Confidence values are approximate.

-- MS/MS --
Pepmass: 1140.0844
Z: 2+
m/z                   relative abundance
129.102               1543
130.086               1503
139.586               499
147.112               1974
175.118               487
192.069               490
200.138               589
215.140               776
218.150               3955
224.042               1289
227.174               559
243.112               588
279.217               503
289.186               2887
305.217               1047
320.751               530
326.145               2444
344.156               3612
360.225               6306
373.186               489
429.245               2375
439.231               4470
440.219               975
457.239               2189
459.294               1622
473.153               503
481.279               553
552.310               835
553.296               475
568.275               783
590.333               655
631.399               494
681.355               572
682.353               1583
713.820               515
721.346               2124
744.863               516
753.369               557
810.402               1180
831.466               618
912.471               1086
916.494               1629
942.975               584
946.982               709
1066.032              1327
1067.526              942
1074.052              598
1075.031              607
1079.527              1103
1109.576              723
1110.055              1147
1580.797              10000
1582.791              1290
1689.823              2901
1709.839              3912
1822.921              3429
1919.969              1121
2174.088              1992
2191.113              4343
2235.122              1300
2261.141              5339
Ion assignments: 147.11: y1; 218.15: y2; 289.19: y3; 360.23: y4; 459.29: y5; 590.33: y6; 831.47: y9; 1709.84: y18; 1822.92: y19; 243.11: b3; 344.16: b4; 457.24: b5; 721.35: b7; 1689.82: b18; 1919.97: b20; 129.10: y1-H2O; 130.09: y1-NH3; 200.14: y2-H2O; 1067.53: y22-NH3++; 2191.11: y23-NH3; 326.15: b4-H2O; 439.23: b5-H2O; 440.22: b5-NH3; 552.31: b6-H2O; 553.30: b6-NH3; 429.25: a5; 215.14: int. TI; 227.17: int. II; 373.19: int. GLAM
Candidates, best first: {"AGNTIIEPTSGNTGIGLAMVAAAK with a sodium ion in place of a proton (+21.982 Da); the site is not settled": "90%"}
From protein: Cysteine synthase (cysK, P37887)
Residues: 64-87
Organism: Bacillus subtilis
Precursor neutral mass: 2278.154 Da

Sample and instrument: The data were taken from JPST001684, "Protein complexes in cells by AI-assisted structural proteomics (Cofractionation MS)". Species sampled: Bacillus subtilis subsp. subtilis str. 168. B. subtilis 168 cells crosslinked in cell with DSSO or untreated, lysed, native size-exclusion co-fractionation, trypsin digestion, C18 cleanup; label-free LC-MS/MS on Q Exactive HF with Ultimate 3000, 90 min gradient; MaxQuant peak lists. Recorded for this sample: strain: 168. The peptides come from proteins digested with trypsin.